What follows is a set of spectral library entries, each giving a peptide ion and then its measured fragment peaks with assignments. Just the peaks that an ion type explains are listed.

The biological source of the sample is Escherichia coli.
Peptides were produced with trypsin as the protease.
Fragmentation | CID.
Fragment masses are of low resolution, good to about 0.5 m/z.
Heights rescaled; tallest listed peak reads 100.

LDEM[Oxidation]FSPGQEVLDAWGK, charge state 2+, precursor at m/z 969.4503
461.22/9 (y4);576.23/12 (y5);689.32/13 (y6);721.26/14 (b6-18)
739.28/17 (b6);788.37/7 (y7);917.63/11 (y8);960.40/10 (p-18(2+))
1181.62/7 (y11-18);1199.61/100 (y11);1200.58/38 (y11 13C);1249.53/7 (b11)
1286.63/37 (y12);1287.72/14 (y12 13C);1362.58/8 (b12);1433.72/14 (y13)
1477.74/13 (b13);1548.69/7 (b14);1734.80/19 (b15)
Estimated confidence: 99%

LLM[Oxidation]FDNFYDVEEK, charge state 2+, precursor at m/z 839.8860
374.10/12 (b3);387.19/16 (y3-18);405.21/17 (y3);504.22/16 (y4)
619.27/25 (y5);726.84/100 (y11(2+));782.32/29 (y6);830.93/19 (p-18(2+))
880.35/14 (b7-17);911.51/12 (y7-18);929.48/17 (y7);1043.48/43 (y8)
1158.52/28 (y9);1159.48/12 (y9 13C);1175.56/14 (b9);1257.53/11 (b10-17)
1274.62/19 (b10);1305.54/62 (y10);1306.63/21 (y10 13C);1452.62/16 (y11)
Estimated confidence: 99%